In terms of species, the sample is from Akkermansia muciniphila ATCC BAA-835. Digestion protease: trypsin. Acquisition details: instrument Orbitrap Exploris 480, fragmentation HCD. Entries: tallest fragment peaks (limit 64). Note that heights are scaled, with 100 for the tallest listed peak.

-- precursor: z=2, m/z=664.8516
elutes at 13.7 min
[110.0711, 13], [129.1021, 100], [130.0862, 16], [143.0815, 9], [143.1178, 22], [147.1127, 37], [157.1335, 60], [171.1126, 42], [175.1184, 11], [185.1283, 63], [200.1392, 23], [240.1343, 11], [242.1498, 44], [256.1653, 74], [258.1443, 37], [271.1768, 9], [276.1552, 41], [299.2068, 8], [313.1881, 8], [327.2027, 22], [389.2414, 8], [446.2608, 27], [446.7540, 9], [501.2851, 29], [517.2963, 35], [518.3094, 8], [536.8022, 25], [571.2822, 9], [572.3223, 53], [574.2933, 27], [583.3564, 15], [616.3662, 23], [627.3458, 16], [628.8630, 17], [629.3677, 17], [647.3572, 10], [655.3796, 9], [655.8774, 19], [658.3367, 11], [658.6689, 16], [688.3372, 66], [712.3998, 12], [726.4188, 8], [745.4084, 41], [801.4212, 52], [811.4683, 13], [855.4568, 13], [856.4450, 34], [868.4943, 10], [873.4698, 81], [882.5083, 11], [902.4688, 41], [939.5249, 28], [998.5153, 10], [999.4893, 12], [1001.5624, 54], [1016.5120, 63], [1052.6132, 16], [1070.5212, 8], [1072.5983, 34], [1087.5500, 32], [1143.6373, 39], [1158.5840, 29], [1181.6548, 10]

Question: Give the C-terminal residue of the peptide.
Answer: That is arginine (R).

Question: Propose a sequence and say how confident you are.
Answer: VAAANTLNGENVR
Posterior probability: 99%
Lower-ranked matches: none

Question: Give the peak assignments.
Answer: a2 at 143.1178 | b2 at 171.1126 | y1 at 175.1184 | b3 at 242.1498 | b4 at 313.1881 | y11-NH3++ at 571.2822 | y5 at 574.2933 | y6 at 688.3372 | y7 at 801.4212 | y8 at 902.4688 | y9-NH3 at 999.4893 | y9 at 1016.5120 | y10-NH3 at 1070.5212 | y10 at 1087.5500 | y11 at 1158.5840
Another precursor seems to contribute: ALAAKQEVAGIEK [z=2] - y1 at 147.1127 | b2 at 185.1283 | b3 at 256.1653 | y2 at 276.1552 | b4 at 327.2027 | y3 at 389.2414 | y4 at 446.2608 | y5 at 517.2963 | b6 at 583.3564 | y6 at 616.3662 | b7 at 712.3998 | y7 at 745.4084 | b8 at 811.4683 | y8 at 873.4698 | b9 at 882.5083 | b10 at 939.5249 | y9 at 1001.5624 | b11 at 1052.6132 | y10 at 1072.5983 | y11 at 1143.6373 | b12 at 1181.6548